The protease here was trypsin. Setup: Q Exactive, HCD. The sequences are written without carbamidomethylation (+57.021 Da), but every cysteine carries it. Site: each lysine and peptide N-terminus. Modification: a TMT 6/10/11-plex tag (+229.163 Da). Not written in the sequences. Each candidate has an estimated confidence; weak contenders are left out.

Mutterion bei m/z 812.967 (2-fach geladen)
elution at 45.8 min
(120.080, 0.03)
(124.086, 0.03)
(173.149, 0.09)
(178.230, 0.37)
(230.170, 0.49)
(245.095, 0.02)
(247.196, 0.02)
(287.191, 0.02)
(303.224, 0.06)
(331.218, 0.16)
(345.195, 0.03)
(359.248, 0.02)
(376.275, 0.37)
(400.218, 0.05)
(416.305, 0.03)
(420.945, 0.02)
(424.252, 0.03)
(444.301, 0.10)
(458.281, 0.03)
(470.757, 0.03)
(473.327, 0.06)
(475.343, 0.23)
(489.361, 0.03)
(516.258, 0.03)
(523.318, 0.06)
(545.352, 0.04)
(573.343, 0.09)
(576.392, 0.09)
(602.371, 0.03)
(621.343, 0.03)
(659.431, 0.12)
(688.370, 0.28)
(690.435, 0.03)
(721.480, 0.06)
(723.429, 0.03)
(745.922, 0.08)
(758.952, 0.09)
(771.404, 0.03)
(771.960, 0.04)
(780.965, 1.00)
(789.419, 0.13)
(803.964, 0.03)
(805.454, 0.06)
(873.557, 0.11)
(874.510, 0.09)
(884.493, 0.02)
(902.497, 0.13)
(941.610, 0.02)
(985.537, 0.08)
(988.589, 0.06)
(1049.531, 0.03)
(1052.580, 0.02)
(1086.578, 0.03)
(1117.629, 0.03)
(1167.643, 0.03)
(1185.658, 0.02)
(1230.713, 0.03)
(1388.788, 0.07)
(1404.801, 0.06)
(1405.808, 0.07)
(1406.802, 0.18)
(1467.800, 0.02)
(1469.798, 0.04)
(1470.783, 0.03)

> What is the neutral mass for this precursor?
M = (m/z − 1.00728) × 2 = 1623.919 Da.

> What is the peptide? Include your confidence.
TIEDTLM(+15.99)TVK
Chance of being right: 99%

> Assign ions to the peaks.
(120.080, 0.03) ?
(124.086, 0.03) ?
(173.149, 0.09) ?
(178.230, 0.37) ?
(230.170, 0.49) whole tag
(245.095, 0.02) ?
(247.196, 0.02) ?
(287.191, 0.02) ?
(303.224, 0.06) a1
(331.218, 0.16) b1
(345.195, 0.03) ?
(359.248, 0.02) y1-NH3
(376.275, 0.37) y1
(400.218, 0.05) ?
(416.305, 0.03) a2
(420.945, 0.02) ?
(424.252, 0.03) ?
(444.301, 0.10) b2
(458.281, 0.03) ?
(470.757, 0.03) ?
(473.327, 0.06) ?
(475.343, 0.23) y2
(489.361, 0.03) ?
(516.258, 0.03) ?
(523.318, 0.06) ?
(545.352, 0.04) a3
(573.343, 0.09) b3
(576.392, 0.09) y3
(602.371, 0.03) ?
(621.343, 0.03) ?
(659.431, 0.12) y4-CH4SO
(688.370, 0.28) b4
(690.435, 0.03) ?
(721.480, 0.06) ?
(723.429, 0.03) y4
(745.922, 0.08) ?
(758.952, 0.09) ?
(771.404, 0.03) b5-H2O
(771.960, 0.04) ?
(780.965, 1.00) prec-CH4SO²⁺
(789.419, 0.13) b5
(803.964, 0.03) prec-H2O²⁺
(805.454, 0.06) ?
(873.557, 0.11) y6-CH4SO
(874.510, 0.09) a6
(884.493, 0.02) b6-H2O
(902.497, 0.13) b6
(941.610, 0.02) ?
(985.537, 0.08) b7-CH4SO
(988.589, 0.06) y7-CH4SO
(1049.531, 0.03) b7
(1052.580, 0.02) y7
(1086.578, 0.03) ?
(1117.629, 0.03) y8-CH4SO
(1167.643, 0.03) ?
(1185.658, 0.02) b9-CH4SO
(1230.713, 0.03) y9-CH4SO
(1388.788, 0.07) ?
(1404.801, 0.06) ?
(1405.808, 0.07) ?
(1406.802, 0.18) ?
(1467.800, 0.02) ?
(1469.798, 0.04) ?
(1470.783, 0.03) ?

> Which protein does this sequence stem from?
Arfaptin-1 (Arfip1, Q9JHU5), residues 242 to 251.

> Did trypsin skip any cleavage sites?
Zero.